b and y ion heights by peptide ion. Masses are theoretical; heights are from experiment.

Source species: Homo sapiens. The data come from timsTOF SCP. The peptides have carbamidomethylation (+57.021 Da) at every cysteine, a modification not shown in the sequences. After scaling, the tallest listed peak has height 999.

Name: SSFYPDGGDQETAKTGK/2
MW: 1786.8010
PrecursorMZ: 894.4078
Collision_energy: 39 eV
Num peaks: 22
204.13 297 y2
305.18 818 y3
322.14 836 b3
433.28 442 y4
485.20 999 b4
504.31 321 y5
582.26 279 b5
605.36 61 y6
697.28 297 b6
734.40 339 y7
754.30 333 b7
811.33 206 b8
862.46 424 y8
926.35 139 b9
977.49 242 y9
1034.51 115 y10
1054.41 133 b10
1091.53 291 y11
1183.45 279 b11
1206.56 194 y12
1303.61 369 y13
1483.63 145 b14

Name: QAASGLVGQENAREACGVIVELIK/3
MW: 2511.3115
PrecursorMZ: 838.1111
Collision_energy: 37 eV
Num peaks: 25
200.10 367 b2
260.20 540 y2
271.14 520 b3
358.17 377 b4
373.28 204 y3
415.19 122 b5
502.32 581 y4
528.28 581 b6
601.39 520 y5
627.35 336 b7
693.89 999 y12(2+)
714.48 418 y6
813.54 459 y7
850.39 826 b17(2+)
850.95 877 y15(2+)
899.93 683 b18(2+)
914.98 581 y16(2+)
941.47 275 b10
943.49 398 y17(2+)
993.03 601 y18(2+)
1049.57 530 y19(2+)
1078.08 836 y20(2+)
1126.55 826 b12
1157.12 255 y22(2+)
1230.68 449 y11

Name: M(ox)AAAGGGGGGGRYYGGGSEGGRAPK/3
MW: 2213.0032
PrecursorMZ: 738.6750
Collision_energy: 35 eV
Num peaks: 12
219.08 601 b2
290.12 634 b3
361.15 290 b4
418.18 354 b5
585.35 419 y6
784.88 548 y16(2+)
813.39 580 y17(2+)
841.90 612 y18(2+)
870.41 677 y19(2+)
898.92 999 y20(2+)
927.44 806 y21(2+)
962.95 902 y22(2+)

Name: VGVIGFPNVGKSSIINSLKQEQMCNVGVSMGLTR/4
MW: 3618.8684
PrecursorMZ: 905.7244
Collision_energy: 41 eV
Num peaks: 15
256.17 621 b3
369.25 585 b4
389.25 524 y3
446.27 779 y4
460.26 926 y9(2+)
573.34 573 b6
577.31 110 y5
664.34 999 y6
734.93 938 b15(2+)
763.41 475 y7
784.44 110 b8
820.43 840 y8
919.44 682 y16(2+)
1033.55 256 y10
1084.61 475 b21(2+)

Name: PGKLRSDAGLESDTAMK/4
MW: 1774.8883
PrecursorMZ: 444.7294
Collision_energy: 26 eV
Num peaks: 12
278.15 737 y2
349.19 322 y3
377.71 965 b7(2+)
396.26 517 b4
441.74 517 b9(2+)
450.24 593 y4
498.29 999 b10(2+)
552.36 542 b5
565.27 508 y5
652.30 356 y6
781.34 356 y7
882.48 440 b9

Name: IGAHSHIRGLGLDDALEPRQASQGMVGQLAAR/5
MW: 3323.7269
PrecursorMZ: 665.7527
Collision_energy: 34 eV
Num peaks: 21
242.15 139 b3
317.19 353 y3
379.21 214 b4
430.28 321 y4
436.75 349 b8(2+)
558.34 147 y5
606.85 218 b12(2+)
615.36 999 y6
664.37 396 b13(2+)
714.43 194 y7
716.38 159 b7
721.88 281 b14(2+)
757.40 246 b15(2+)
785.42 424 y15(2+)
813.94 297 b16(2+)
845.47 258 y8
872.48 190 b8
878.46 155 b17(2+)
926.99 198 b18(2+)
929.51 87 b9
1240.64 194 b24(2+)

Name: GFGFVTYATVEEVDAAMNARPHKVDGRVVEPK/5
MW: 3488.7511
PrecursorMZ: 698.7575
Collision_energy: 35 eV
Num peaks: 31
205.10 315 b2
244.17 911 y2
262.12 999 b3
373.21 380 y3
392.74 584 y7(2+)
409.19 228 b4
450.25 362 y8(2+)
472.28 251 y4
508.26 514 b5
563.83 263 y10(2+)
571.34 251 y5
609.30 339 b6
680.89 911 y12(2+)
727.45 152 y6
758.94 374 y13(2+)
772.37 70 b7
784.47 777 y7
794.46 356 y14(2+)
843.40 514 b8
851.48 310 y15(2+)
899.49 257 y8
917.00 415 y16(2+)
944.45 53 b9
952.52 590 y17(2+)
988.04 911 y18(2+)
998.56 181 y9
1045.55 427 y19(2+)
1095.08 461 y20(2+)
1159.61 53 y21(2+)
1172.56 222 b11
1224.13 467 y22(2+)

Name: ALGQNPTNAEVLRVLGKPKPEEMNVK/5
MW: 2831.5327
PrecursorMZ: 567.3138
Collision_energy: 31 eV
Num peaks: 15
246.18 292 y2
370.21 603 b4
423.70 707 y7(2+)
484.25 452 b5
491.26 330 y4
536.28 999 y9(2+)
581.30 500 b6
600.33 839 y10(2+)
620.31 339 y5
734.91 594 y13(2+)
749.35 207 y6
817.45 207 b16(2+)
846.40 179 y7
919.04 622 y16(2+)
1071.55 264 y9

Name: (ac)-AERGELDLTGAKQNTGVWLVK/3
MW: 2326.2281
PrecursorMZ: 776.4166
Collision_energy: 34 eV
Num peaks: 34
200.10 294 b3(2+)
246.18 759 y2
293.14 457 b5(2+)
349.68 937 b6(2+)
359.27 410 y3
407.19 364 b7(2+)
456.22 418 b4
463.73 534 b8(2+)
514.26 674 b9(2+)
545.34 449 y4
585.26 163 b5
586.84 743 y10(2+)
622.36 999 y11(2+)
642.33 426 b12(2+)
644.41 627 y5
650.87 364 y12(2+)
698.35 70 b6
701.40 612 y13(2+)
701.43 573 y6
706.36 674 b13(2+)
763.38 619 b14(2+)
802.48 403 y7
813.37 194 b7
842.42 201 b16(2+)
871.99 527 y16(2+)
891.95 720 b17(2+)
916.53 155 y8
926.46 449 b8
984.99 550 b18(2+)
1041.53 256 b19(2+)
1044.58 310 y9
1091.07 364 b20(2+)
1155.56 232 b11
1300.74 155 y12

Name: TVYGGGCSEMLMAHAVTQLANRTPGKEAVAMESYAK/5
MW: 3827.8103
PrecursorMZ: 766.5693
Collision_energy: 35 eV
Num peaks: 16
201.12 934 b2
364.19 908 b3
421.21 467 b4
468.25 337 y4
597.29 428 y5
728.33 818 y6
741.37 999 y14(2+)
783.33 714 b15(2+)
799.37 895 y7
819.42 117 y15(2+)
898.43 545 y8
968.50 869 y18(2+)
969.47 908 y9
1083.05 610 y20(2+)
1098.51 311 y10
1430.68 493 b27(2+)

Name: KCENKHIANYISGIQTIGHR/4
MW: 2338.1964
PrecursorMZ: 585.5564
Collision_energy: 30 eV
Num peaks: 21
241.65 517 y4(2+)
289.13 142 b2
312.18 255 y2
369.20 708 y3
418.18 517 b3
441.25 737 y8(2+)
455.73 602 b7(2+)
482.28 708 y4
491.25 340 b8(2+)
532.22 305 b4
541.31 411 y10(2+)
548.27 999 b9(2+)
583.33 524 y5
629.80 602 b10(2+)
660.31 397 b5
711.39 376 y6
729.86 390 b12(2+)
758.37 361 b13(2+)
797.37 312 b6
824.47 411 y7
968.53 78 y9

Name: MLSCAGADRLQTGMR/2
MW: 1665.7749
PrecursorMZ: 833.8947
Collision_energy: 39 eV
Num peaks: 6
332.16 456 b3
363.18 493 y3
592.29 999 y5
620.25 974 b6
705.37 604 y6
1175.59 111 y11

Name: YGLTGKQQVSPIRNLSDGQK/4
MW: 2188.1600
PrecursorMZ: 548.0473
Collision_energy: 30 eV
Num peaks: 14
221.09 697 b2
332.19 476 y3
447.22 534 y4
459.24 779 y8(2+)
564.31 825 y10(2+)
580.31 441 b11(2+)
607.83 953 y11(2+)
620.34 604 b6
657.36 999 y12(2+)
721.39 349 y13(2+)
761.38 465 y7
785.42 685 y14(2+)
877.98 837 y16(2+)
928.50 441 y17(2+)